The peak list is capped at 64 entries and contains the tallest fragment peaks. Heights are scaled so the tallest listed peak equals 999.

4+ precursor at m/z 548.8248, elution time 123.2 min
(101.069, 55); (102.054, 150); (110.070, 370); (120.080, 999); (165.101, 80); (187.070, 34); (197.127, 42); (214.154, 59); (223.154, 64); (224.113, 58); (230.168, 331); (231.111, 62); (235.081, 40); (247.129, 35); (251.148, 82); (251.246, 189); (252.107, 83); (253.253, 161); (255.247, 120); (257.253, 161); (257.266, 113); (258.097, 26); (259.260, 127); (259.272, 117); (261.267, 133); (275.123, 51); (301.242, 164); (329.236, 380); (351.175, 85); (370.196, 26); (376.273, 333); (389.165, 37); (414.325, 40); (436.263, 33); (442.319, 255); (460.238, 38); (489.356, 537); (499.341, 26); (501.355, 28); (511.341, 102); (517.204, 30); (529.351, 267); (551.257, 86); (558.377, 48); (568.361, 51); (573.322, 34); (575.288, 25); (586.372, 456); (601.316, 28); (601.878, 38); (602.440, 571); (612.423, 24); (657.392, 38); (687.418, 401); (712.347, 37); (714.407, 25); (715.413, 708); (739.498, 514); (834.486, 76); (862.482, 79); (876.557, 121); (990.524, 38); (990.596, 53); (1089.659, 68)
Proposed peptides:
#1 (tmt)-VLSGEFQIVNHHLLK(tmt) (high, 99%)
Mods: a TMT 6/10/11-plex tag on the N-terminus and a TMT 6/10/11-plex tag on K15
Theoretical neutral mass: 2191.2883 Da
Precursor error: -8.3 ppm
Bond coverage: 14 of 14
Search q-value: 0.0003
Source protein: Ribonucleoside-diphosphate reductase subunit M1 (MGAL_10B016228, A0A8B6FGC7)
Taxon: Mytilus galloprovincialis
Neutral mass: 2191.270 Da
Order not fixed by the main ion series: none
Peak assignments: y1 (376.27), y2 (489.36), y3 (602.44), y4 (739.50), y5 (876.56), y6 (990.60), y7 (1089.66), y8^2 (601.88), b1 (329.24), b2 (442.32), b3 (529.35), b4 (586.37), b5 (715.41), b6 (862.48), y9-NH3^2 (657.39), b3-H2O (511.34), b4-H2O (568.36), a1 (301.24), a2 (414.33), a3 (501.36), a4 (558.38), a5 (687.42), a6 (834.49), int(GE) (187.07), int(HL-CO) (223.15), int(NH-CO) (224.11), int(HH-CO) (247.13), int(HL) (251.15), int(NH) (252.11), int(HH) (275.12), int(VNH) (351.18), int(NHH) (389.17), imm(Q) (101.07), imm(E) (102.05), imm(H) (110.07), imm(F) (120.08), cleaved tag (230.17)

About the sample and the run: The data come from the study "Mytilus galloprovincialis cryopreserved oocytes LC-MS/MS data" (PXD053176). The sample originates from Mytilus galloprovincialis. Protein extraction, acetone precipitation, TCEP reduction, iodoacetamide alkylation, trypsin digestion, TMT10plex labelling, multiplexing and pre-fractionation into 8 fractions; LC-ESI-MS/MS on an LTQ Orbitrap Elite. Sample conditions: material: oocytes; multiplexed conditions: seawater control, DMSO 1.5 M, ethylene glycol 1.5 M, each cryoprotectant with flash freezing or monitored slow freezing; fraction: 7. Digested with trypsin. Source instrument: LTQ Orbitrap Elite.